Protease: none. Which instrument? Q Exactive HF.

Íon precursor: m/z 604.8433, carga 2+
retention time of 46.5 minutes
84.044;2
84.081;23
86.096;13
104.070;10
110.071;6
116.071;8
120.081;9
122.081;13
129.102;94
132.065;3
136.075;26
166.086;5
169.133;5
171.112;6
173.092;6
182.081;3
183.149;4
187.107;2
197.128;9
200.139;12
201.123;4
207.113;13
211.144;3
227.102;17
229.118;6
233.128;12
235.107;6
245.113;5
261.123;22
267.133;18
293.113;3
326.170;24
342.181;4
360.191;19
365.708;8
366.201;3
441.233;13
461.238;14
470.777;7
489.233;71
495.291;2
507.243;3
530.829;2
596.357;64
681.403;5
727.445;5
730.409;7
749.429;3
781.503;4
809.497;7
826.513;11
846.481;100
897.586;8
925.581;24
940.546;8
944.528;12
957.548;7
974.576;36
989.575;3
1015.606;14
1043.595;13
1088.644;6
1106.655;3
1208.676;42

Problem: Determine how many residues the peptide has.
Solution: Residue count: 10.

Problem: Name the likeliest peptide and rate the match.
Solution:
* YAKPTRLNVF - high

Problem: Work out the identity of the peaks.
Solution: 166.09 y1, 749.43 y6, 846.48 y7, 974.58 y8, 235.11 b2, 944.53 b8, 1043.60 b9, 957.55 y8-17, 207.11 a2, 1015.61 a9, 1208.68 parent, 681.40 int(PTRLNV), 84.08 K-17 immonium, 86.10 L/I immonium, 120.08 F immonium, 136.08 Y immonium